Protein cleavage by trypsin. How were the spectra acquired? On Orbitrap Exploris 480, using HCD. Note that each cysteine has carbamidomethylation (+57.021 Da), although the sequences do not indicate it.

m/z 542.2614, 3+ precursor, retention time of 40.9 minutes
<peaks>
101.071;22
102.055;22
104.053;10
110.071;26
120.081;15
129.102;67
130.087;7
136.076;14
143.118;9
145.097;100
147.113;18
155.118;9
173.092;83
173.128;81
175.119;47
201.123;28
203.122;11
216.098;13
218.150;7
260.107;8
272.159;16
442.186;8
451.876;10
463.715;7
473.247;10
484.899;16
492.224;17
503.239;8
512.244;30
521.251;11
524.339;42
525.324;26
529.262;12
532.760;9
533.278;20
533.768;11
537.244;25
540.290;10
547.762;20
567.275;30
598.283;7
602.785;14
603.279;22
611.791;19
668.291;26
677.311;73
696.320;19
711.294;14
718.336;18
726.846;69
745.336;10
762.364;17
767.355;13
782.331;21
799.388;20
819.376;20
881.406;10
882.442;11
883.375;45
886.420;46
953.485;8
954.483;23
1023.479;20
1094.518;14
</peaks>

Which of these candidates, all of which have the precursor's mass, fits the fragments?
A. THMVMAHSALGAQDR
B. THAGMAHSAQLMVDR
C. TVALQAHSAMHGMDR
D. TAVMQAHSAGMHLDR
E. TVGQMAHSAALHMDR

Result: D, TAVMQAHSAGMHLDR.

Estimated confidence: firm, 99%
Fragment matches: 101.071 [imm(Q)], 104.053 [imm(M)], 110.071 [imm(H)], 145.097 [a2], 173.092 [b2], 175.119 [y1], 216.098 [int. SAG], 260.107 [int. MQ], 272.159 [b3], 451.876 [y12^3], 484.899 [y13^3], 503.239 [y9-H2O^2], 512.244 [y9^2], 540.290 [y4], 547.762 [y10^2], 602.785 [y11-H2O^2], 603.279 [y11-NH3^2], 611.791 [y11^2], 677.311 [y12^2], 718.336 [y13-NH3^2], 726.846 [y13^2], 762.364 [y14^2], 799.388 [y7], 886.420 [y8], 1023.479 [y9], 1094.518 [y10]
Likely co-fragmented peptide: DKGDLSENAEYDAAK [z=3] - 147.113 [y1], 218.150 [y2], 529.262 [b5], 567.275 [y5], 696.320 [y6], 745.336 [b7], 767.355 [y7], 881.406 [y8]